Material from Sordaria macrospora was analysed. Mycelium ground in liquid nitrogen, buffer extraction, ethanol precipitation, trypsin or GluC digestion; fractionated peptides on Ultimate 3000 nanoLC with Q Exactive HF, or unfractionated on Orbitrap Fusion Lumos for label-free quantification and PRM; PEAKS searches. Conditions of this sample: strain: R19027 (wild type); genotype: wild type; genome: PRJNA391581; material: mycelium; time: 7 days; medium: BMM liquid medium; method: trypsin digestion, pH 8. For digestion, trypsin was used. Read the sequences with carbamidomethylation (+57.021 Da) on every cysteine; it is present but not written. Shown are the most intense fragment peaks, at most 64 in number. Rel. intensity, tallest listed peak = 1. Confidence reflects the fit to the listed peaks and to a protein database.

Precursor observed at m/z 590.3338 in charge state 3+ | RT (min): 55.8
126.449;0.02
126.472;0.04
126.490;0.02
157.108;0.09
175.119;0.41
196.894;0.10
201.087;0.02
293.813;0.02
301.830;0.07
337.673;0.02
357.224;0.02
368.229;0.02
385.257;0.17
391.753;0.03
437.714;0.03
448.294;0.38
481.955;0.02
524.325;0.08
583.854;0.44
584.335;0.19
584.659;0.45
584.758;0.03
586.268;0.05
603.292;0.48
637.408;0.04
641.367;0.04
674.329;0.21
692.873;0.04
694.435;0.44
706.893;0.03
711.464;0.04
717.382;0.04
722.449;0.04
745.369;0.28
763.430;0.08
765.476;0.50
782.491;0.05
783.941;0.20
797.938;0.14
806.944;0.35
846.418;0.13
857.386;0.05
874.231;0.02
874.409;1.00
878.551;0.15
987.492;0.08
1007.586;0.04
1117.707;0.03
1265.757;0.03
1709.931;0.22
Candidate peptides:
1. RSLMDAAEIAGLRPLR (confidence 99%)
Chemical formula: C75H133N25O22S | Calculated monoisotopic mass: 1767.9778 Da | Intensity explained: 87% | Backbone bonds with an ion: 12 of 15 | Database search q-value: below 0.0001 | Protein's organism: Sordaria macrospora | Residues the ladder does not order: G11-R13, P14-L15
Peak identities: b8 (874.409) | y7-NH3 (765.476) | b5 (603.292) | precursor-NH3+++ (584.659) | y11++ (583.854) | y6-NH3 (694.435) | y1 (175.119) | y8++ (448.294) | y15++ (806.944) | b7 (745.369) | b6 (674.329) | precursor-H2O+++ (584.335) | y3 (385.257) | y8-NH3 (878.551) | b15++ (797.938) | a8 (846.418) | y1-H2O (157.108) | b9 (987.492) | y14++ (763.430) | y4-NH3 (524.325) | b8-NH3 (857.386) | b5-NH3 (586.268) | y7 (782.491) | b13++ (692.873) | y12++ (641.367) | y5-NH3 (637.408) | y6 (711.464) | y7++ (391.753) | y13++ (706.893) | y3-NH3 (368.229) | b3 (357.224) | b6++ (337.673) | internal AE (201.087)